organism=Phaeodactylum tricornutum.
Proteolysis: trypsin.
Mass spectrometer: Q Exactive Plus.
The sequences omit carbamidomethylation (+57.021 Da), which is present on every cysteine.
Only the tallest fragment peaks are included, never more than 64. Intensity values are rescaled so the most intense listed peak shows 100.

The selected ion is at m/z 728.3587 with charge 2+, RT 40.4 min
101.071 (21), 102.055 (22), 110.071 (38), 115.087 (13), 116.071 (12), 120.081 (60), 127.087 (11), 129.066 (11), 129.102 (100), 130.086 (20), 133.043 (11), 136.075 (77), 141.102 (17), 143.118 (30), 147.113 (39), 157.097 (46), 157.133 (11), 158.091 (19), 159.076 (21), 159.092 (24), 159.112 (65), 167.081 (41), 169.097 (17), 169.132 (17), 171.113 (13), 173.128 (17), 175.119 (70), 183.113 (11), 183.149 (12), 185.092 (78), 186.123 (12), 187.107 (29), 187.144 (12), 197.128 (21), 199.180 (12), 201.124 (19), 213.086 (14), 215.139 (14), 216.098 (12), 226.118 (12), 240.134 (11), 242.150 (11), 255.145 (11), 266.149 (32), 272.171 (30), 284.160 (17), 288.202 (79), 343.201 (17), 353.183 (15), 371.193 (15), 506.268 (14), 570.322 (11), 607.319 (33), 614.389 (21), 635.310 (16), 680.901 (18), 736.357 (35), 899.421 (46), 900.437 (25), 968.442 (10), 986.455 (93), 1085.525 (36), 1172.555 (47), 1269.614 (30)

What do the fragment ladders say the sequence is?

At charge 2+, a precursor m/z of 728.3587 gives a neutral mass of 1454.703 Da.

In the y series, reading runs from the C-terminus and begins at water plus a proton (19.018):
y1 175.119: +156.101 = R
y2 272.171: +97.052 = P
y4 506.268: +234.097 = a mass that would fit A + Y, or F + S, or H + P
y5 607.319: +101.051 = T
y6 736.357: +129.038 = E
y7 899.421: +163.064 = Y
y8 986.455: +87.034 = S
y9 1085.525: +99.070 = V
y10 1172.555: +87.030 = S
y11 1269.614: +97.059 = P
MH+ minus the last y ion: 186.10 = a mass that would fit W, or S + V

b series read N-terminus first; origin at a proton (1.007):
b2 187.107: +186.100 = a mass that would fit S + V
b3 284.160: +97.053 = P
b4 371.193: +87.033 = S

Combined: <186.100>PSVSYET<234.097>PR. These steps give only the mass of each gap.

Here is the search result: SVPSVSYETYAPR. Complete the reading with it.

186.100 = SV (calculated 186.100)
234.097 = YA (calculated 234.100)
The whole peptide comes to 1454.704 Da, against 1454.703 measured.

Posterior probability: 99%
Ion assignments:
- E immonium, 102.06
- Y immonium, 136.08
- int. PS-CO, 157.10
- y1-NH3, 158.09
- a2, 159.11
- int. PS-H2O, 167.08
- b2-H2O, 169.10
- int. VP-CO, 169.13
- y1, 175.12
- int. PS, 185.09
- b2, 187.11
- int. VP, 197.13
- y2-NH3, 255.15
- b3-H2O, 266.15
- y2, 272.17
- b3, 284.16
- b4-H2O, 353.18
- b4, 371.19
- y4, 506.27
- y5, 607.32
- y11++, 635.31
- y6, 736.36
- y7, 899.42
- y8-H2O, 968.44
- y8, 986.46
- y9, 1085.53
- y10, 1172.56
- y11, 1269.61